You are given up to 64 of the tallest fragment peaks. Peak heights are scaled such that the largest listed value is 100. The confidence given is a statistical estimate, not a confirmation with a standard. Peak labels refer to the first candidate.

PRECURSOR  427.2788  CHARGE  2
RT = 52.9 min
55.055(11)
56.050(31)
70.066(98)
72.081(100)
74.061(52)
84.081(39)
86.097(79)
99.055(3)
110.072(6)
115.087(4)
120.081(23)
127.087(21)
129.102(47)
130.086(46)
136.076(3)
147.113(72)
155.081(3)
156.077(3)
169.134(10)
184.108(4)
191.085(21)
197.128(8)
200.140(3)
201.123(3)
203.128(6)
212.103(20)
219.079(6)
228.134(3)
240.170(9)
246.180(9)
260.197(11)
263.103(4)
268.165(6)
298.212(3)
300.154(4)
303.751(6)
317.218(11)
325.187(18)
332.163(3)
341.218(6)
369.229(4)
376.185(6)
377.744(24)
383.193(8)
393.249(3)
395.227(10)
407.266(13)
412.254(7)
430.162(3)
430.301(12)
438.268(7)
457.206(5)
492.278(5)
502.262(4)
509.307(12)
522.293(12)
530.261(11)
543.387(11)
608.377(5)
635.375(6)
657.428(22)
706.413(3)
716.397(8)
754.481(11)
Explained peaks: 70.066 = imm P; 72.081 = imm V; 84.081 = imm K-NH3; 86.097 = imm L/I; 129.102 = y1-H2O; 130.086 = y1-NH3; 147.113 = y1; 169.134 = a2; 184.108 = internal PN-CO; 197.128 = b2; 200.140 = internal NL-CO; 212.103 = internal PN; 228.134 = internal NL; 246.180 = y2; 298.212 = internal LLA; 317.218 = y3; 325.187 = internal PNL; 341.218 = internal NLL; 369.229 = y7-NH3(2+); 377.744 = y7(2+); 412.254 = internal NLLA; 430.301 = y4; 438.268 = internal PNLL; 509.307 = internal PNLLA; 543.387 = y5; 608.377 = b6; 657.428 = y6; 754.481 = y7
Best candidate: VPNLLAVK (prob. 99%)
Modifications: none | Calculated mass: 852.5433 Da | Intensity explained: 67% | Cleavages seen: 7 of 7 | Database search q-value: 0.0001 | Protein match: Alanine--tRNA ligase (alaS, A0ABM9MYZ5) | Measured neutral mass: 852.543 Da | Residues the ladder does not order: none

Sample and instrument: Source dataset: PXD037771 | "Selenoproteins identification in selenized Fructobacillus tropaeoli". Material from Fructobacillus tropaeoli was analysed. Sample details: strain: CRL 2034; material: cell-free extract; medium: MRSf; time: 24 h growth; extract: size-exclusion chromatography selenium peak fraction, trypsin digest. Enzyme used for proteolysis: trypsin. Acquisition: HCD on Q Exactive HF.